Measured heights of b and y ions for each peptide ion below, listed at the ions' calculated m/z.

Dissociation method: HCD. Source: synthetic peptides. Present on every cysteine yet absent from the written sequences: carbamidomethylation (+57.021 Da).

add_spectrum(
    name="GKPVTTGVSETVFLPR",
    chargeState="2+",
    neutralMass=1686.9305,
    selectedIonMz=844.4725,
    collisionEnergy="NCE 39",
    mz_array=[175.119, 186.124, 272.172, 283.176, 382.245, 385.256, 483.293, 532.324, 631.393, 732.440, 861.483, 948.515, 1047.583, 1104.605, 1205.652, 1306.700, 1405.769, 1502.821],
    intensity_array=[22, 37, 60, 11, 4, 21, 3, 24, 15, 40, 21, 76, 24, 73, 64, 100, 23, 20],
    label=["y1+", "b2+", "y2+", "b3+", "b4+", "y3+", "b5+", "y4+", "y5+", "y6+", "y7+", "y8+", "y9+", "y10+", "y11+", "y12+", "y13+", "y14+"]
)

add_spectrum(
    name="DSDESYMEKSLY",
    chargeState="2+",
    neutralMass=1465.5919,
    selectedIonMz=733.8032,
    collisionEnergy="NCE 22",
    mz_array=[182.081, 203.066, 295.165, 318.093, 382.197, 447.136, 510.292, 534.168, 543.208, 586.724, 632.774, 639.335, 643.266, 697.231, 770.375, 828.272, 933.439, 957.314, 1020.471, 1085.409, 1149.513, 1172.441, 1264.540, 1285.525],
    intensity_array=[100, 13, 22, 19, 5, 24, 25, 20, 6, 23, 4, 26, 23, 13, 51, 11, 43, 17, 54, 6, 16, 68, 10, 72],
    label=["y1+", "b2+", "y2+", "b3+", "y3+", "b4+", "y4+", "b5+", "b9++", "b10++", "y10++", "y5+", "b11++", "b6+", "y6+", "b7+", "y7+", "b8+", "y8+", "b9+", "y9+", "b10+", "y10+", "b11+"]
)

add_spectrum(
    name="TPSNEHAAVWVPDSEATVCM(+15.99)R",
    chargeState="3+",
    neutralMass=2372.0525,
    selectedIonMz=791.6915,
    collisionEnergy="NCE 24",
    mz_array=[175.119, 199.108, 404.683, 454.217, 482.185, 547.257, 581.253, 591.250, 596.791, 640.784, 645.317, 682.301, 737.321, 753.338, 808.358, 810.868, 846.387, 882.381, 907.427, 969.413, 1084.440, 1093.506, 1181.493, 1192.575, 1280.561],
    intensity_array=[2, 1, 1, 10, 8, 39, 5, 100, 36, 11, 1, 14, 4, 15, 5, 2, 2, 5, 29, 12, 7, 28, 89, 53, 3],
    label=["y1+", "b2+", "b8++", "b9++", "y3+", "b10++", "y4+", "y10++", "b11++", "y11++", "b12++", "y5+", "b7+", "y6+", "b8+", "b15++", "b16++", "y7+", "b9+", "y8+", "y9+", "b10+", "y10+", "b11+", "y11+"]
)

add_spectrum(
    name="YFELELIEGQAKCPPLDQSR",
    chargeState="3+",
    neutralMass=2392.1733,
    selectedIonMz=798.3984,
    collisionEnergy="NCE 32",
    mz_array=[175.119, 311.139, 390.210, 406.717, 440.182, 550.779, 678.838, 715.373, 743.359, 795.392, 799.901, 812.426, 856.443, 920.965, 972.457, 977.507, 1042.028, 1100.552, 1171.589, 1356.669],
    intensity_array=[43, 49, 22, 9, 35, 9, 19, 27, 20, 10, 14, 100, 37, 50, 39, 28, 21, 22, 21, 24],
    label=["y1+", "b2+", "y3+", "y7++", "b3+", "y9++", "y12++", "y6+", "y13++", "b6+", "y14++", "y7+", "y15++", "y16++", "y8+", "y17++", "y18++", "y9+", "y10+", "y12+"]
)

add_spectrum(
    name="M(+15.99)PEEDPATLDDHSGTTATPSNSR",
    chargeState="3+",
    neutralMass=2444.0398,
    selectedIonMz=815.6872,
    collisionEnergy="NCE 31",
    mz_array=[175.119, 262.151, 331.167, 376.194, 463.226, 560.279, 608.289, 661.326, 665.803, 723.316, 732.363, 779.858, 833.411, 934.459, 991.480, 1078.512, 1215.571, 1330.598, 1445.625, 1558.709],
    intensity_array=[8, 7, 2, 2, 4, 100, 20, 37, 11, 13, 28, 14, 30, 14, 46, 55, 38, 23, 27, 11],
    label=["y1+", "y2+", "y6++", "y3+", "y4+", "y5+", "y12++", "y6+", "y13++", "y14++", "y7+", "y15++", "y8+", "y9+", "y10+", "y11+", "y12+", "y13+", "y14+", "y15+"]
)

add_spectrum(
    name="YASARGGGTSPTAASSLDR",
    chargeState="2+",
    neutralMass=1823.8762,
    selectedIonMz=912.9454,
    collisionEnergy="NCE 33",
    mz_array=[175.119, 235.108, 290.146, 322.140, 490.262, 549.278, 577.294, 648.331, 719.368, 821.390, 908.422, 917.469, 1004.501, 1105.548, 1106.522, 1162.570, 1177.560, 1219.591, 1248.597, 1276.613, 1335.629, 1422.661, 1650.772],
    intensity_array=[100, 14, 7, 10, 8, 22, 11, 8, 11, 9, 18, 39, 17, 8, 11, 10, 12, 13, 17, 59, 11, 7, 95],
    label=["y1+", "b2+", "y2+", "b3+", "y4+", "b5+", "y5+", "y6+", "y7+", "b9+", "b10+", "y9+", "y10+", "y11+", "b12+", "y12+", "b13+", "y13+", "b14+", "y14+", "b15+", "b16+", "b18+"]
)

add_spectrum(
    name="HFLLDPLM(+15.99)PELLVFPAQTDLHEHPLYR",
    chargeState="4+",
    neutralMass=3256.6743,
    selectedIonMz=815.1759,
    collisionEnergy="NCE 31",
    mz_array=[175.119, 285.135, 313.668, 338.182, 362.195, 398.219, 418.737, 451.266, 476.243, 492.255, 511.303, 526.267, 532.785, 548.319, 575.290, 590.299, 605.302, 608.313, 626.330, 640.823, 661.844, 685.378, 704.852, 718.386, 723.382, 740.371, 759.067, 767.921, 788.897, 808.079, 814.421, 815.428, 836.466, 862.431, 911.965, 951.480, 968.507, 983.502, 1025.049, 1064.564, 1089.571, 1138.097, 1179.591, 1209.597, 1211.615, 1280.638, 1322.681, 1408.697, 1435.765, 1479.734, 1576.787, 1723.855],
    intensity_array=[9, 14, 1, 2, 34, 8, 19, 1, 2, 28, 10, 8, 4, 29, 7, 1, 7, 9, 76, 3, 9, 19, 5, 7, 24, 6, 13, 3, 100, 3, 7, 18, 48, 73, 40, 8, 25, 58, 14, 6, 3, 38, 4, 7, 3, 6, 5, 3, 2, 2, 16, 5],
    label=["y1+", "b2+", "b5++", "y2+", "b6++", "b3+", "b7++", "y3+", "y7++", "b8++", "b4+", "y13+++", "y8++", "y4+", "y14+++", "y9++", "b10++", "y15+++", "b5+", "y10++", "b11++", "y5+", "y11++", "b12++", "b6+", "y12++", "y19+++", "b13++", "y13++", "y20+++", "y6+", "b21+++", "b7+", "y14++", "y15++", "y7+", "y16++", "b8+", "y17++", "y8+", "y18++", "y19++", "y9+", "b10+", "y20++", "y10+", "b11+", "y11+", "b12+", "y12+", "y13+", "y14+"]
)

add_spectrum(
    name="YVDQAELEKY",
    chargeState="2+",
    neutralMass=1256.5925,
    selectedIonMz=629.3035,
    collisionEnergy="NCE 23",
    mz_array=[182.081, 263.139, 310.176, 378.166, 439.219, 440.724, 498.238, 506.225, 538.767, 547.772, 552.303, 577.262, 681.345, 706.304, 752.383, 819.388, 880.441, 948.431, 995.468, 1076.526, 1094.536],
    intensity_array=[7, 41, 17, 9, 7, 1, 3, 5, 4, 2, 8, 6, 10, 7, 15, 5, 10, 14, 100, 4, 8],
    label=["y1+", "b2+", "y2+", "b3+", "y3+", "y7++", "y8++", "b4+", "b9++", "y9++", "y4+", "b5+", "y5+", "b6+", "y6+", "b7+", "y7+", "b8+", "y8+", "b9+", "y9+"]
)

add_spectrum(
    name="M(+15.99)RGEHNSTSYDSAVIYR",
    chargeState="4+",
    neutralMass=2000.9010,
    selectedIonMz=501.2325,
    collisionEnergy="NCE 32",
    mz_array=[175.119, 226.137, 275.671, 314.137, 338.182, 371.158, 414.674, 451.266, 461.186, 465.198, 490.208, 508.714, 550.335, 590.246, 621.372, 627.267, 647.759, 691.276, 708.404, 726.794, 741.310, 776.328, 823.431, 828.342, 929.389, 1016.421],
    intensity_array=[20, 3, 6, 3, 43, 9, 10, 100, 1, 9, 3, 25, 77, 8, 20, 7, 52, 24, 11, 12, 4, 2, 4, 3, 2, 2],
    label=["y1+", "y3++", "y4++", "b5++", "y2+", "b6++", "b7++", "y3+", "b12+++", "b8++", "b4+", "b9++", "y4+", "b10++", "y5+", "b5+", "b11++", "b12++", "y6+", "b13++", "b6+", "b14++", "y7+", "b7+", "b8+", "b9+"]
)

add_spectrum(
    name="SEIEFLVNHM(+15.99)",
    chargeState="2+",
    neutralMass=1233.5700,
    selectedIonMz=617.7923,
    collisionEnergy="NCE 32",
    mz_array=[166.053, 217.082, 303.112, 330.166, 417.155, 459.209, 516.224, 606.277, 629.308, 776.376, 905.419, 1018.503],
    intensity_array=[19, 100, 32, 23, 39, 12, 34, 5, 26, 40, 23, 8],
    label=["y1+", "b2+", "y2+", "b3+", "y3+", "b4+", "y4+", "b5+", "y5+", "y6+", "y7+", "y8+"]
)